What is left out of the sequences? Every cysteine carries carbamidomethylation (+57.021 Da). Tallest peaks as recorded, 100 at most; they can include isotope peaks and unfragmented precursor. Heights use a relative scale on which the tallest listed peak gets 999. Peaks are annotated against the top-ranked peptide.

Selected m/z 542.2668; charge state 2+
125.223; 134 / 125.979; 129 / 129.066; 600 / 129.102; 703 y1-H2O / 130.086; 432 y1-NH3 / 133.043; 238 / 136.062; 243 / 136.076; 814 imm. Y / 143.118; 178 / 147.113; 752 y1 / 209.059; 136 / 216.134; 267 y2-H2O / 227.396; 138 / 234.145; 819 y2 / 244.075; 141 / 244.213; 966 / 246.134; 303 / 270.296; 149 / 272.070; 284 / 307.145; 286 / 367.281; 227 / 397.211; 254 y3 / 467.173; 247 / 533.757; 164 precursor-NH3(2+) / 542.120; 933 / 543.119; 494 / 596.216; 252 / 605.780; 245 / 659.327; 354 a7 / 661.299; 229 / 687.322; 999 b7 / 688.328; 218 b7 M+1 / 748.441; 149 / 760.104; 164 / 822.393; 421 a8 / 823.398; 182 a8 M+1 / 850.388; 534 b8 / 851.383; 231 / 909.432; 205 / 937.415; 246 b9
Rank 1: MRGEGGVYSK
Assignment confidence: 90%
Other contenders: none close
PTMs: none
Theoretical neutral mass: 1082.5179 Da
Mass error: +1.1 ppm
Matched intensity: 50%
Protein match: Ribosomal protein S14, putative (EHI_012360, B1N2I3)
Protein positions: 92-101
Species: Entamoeba histolytica
Measured neutral mass: 1082.519 Da
Stretches of unproven order: M1-V7

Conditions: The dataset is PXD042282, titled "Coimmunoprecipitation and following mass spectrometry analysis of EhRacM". The origin of the sample is Entamoeba histolytica HM-1:IMSS. Conditions of this sample: strain: HM-1:IMSS; material: trophozoites; genotype: empty vector (pEhEx-HA mock); treatment: DSP crosslinking; medium: BIS medium; extract: anti-HA co-immunoprecipitation eluate. Digestion was done with trypsin. Acquisition instrument: Orbitrap Fusion Lumos.